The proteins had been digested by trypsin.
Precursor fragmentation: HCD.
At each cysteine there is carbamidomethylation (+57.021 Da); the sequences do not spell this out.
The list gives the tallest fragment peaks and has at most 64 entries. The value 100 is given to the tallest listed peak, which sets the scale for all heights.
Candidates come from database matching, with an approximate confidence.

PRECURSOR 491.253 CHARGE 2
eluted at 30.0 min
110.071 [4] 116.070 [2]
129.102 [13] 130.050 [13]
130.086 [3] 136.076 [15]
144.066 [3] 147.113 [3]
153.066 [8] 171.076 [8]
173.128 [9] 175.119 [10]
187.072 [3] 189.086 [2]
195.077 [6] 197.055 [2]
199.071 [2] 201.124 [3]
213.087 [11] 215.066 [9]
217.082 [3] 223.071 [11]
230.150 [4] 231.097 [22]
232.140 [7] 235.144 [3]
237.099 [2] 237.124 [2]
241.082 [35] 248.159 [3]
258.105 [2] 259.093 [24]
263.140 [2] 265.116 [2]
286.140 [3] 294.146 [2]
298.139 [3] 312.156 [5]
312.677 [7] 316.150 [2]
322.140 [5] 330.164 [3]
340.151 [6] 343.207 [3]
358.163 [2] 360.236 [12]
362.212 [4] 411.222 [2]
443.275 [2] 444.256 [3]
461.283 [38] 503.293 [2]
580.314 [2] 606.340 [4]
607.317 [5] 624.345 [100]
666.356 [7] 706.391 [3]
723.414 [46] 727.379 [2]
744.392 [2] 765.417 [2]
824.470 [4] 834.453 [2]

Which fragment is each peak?
175.12: y1 | 232.14: y2 | 360.24: y3 | 461.28: y4 | 624.35: y5 | 312.68: y5^2 | 723.41: y6 | 362.21: y6^2 | 824.47: y7 | 259.09: b2 | 358.16: b3 | 343.21: y3-17 | 443.28: y4-18 | 444.26: y4-17 | 606.34: y5-18 | 607.32: y5-17 | 706.39: y6-17 | 241.08: b2-18 | 340.15: b3-18 | 130.05: a1 | 231.10: a2 | 330.16: a3 | 173.13: internal-TV-28 | 201.12: internal-TV | 230.15: internal-TK | 235.14: internal-VY-28 | 237.12: internal-YT-28 | 263.14: internal-VY | 265.12: internal-YT | 136.08: Imm-Y

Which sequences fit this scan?
1. [Acetyl]-DTVYTKGR (confidence 0.99)